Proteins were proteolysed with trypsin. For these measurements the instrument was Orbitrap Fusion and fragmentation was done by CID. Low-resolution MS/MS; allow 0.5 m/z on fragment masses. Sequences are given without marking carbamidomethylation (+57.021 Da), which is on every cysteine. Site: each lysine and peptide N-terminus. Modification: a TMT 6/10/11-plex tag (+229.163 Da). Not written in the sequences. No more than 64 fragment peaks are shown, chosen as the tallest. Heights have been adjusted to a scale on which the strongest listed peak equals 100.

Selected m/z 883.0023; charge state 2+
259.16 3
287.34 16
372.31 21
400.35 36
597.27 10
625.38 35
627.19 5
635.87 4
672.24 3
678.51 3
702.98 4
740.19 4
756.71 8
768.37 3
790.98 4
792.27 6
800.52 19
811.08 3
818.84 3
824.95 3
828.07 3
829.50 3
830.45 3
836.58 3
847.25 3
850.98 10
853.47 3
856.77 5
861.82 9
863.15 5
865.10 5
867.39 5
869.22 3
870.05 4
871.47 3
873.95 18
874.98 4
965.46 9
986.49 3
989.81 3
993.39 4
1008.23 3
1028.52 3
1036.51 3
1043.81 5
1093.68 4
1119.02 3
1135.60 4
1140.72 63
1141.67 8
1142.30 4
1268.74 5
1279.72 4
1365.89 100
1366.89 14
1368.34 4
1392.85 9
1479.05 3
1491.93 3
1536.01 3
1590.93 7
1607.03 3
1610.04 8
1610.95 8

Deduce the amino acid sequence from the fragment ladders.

Charge 2+ and m/z 883.0023 put the neutral mass of the precursor at 1763.990 Da.

From the C-terminus, the y series, with water plus one proton (19.018) as its origin:
y(n) 800.52: +781.50 = an unread stretch
y(n) 1140.72: +340.20 = an unread stretch
y(n) 1268.74: +128.02 = Q
y(n) 1365.89: +97.15 = P
From the end of the y ladder to the whole peptide (MH+): 399.11 = a gap consistent with A + V, or G + L/I, after taking off the terminal +229.16

Take a proton (1.007) as the start and read the b series from the N-terminus:
b1 287.34: +286.33 = G with the terminal +229.16
b2 400.35: +113.01 = L/I
b4 625.38: +225.03 = a gap consistent with P + Q
b(n) 836.58: +211.20 = a gap consistent with N + P
b(n) 965.46: +128.88 = E
b(n) 1036.51: +71.05 = A
b(n) 1093.68: +57.17 = G
b(n) 1279.72: +186.04 = W
b(n) 1392.85: +113.13 = L/I
b(n) 1491.93: +99.08 = V
b(n) 1590.93: +99.00 = V
Remainder from the last b ion to MH+ minus water: 156.06 = R

Result: GLPQ{211.20}EAGWLVVR, incomplete where a mass is shown. L is written for L/I.

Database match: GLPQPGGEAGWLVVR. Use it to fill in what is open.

The gap of 211.20 is PGG, calculated 211.096.
Calculated mass 1763.989 Da; observed 1763.990 Da.

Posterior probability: 0.99
Peaks accounted for:
* 800.52 = y7
* 1140.72 = y11
* 1268.74 = y12
* 1365.89 = y13
* 740.19 = y14(2+)
* 287.34 = b1
* 400.35 = b2
* 625.38 = b4
* 836.58 = b7
* 965.46 = b8
* 1036.51 = b9
* 1093.68 = b10
* 1279.72 = b11
* 1392.85 = b12
* 1491.93 = b13
* 1590.93 = b14
* 372.31 = a2
* 873.95 = precursor-H2O(2+)
* 1141.67 = y11 13C
* 1366.89 = y13 13C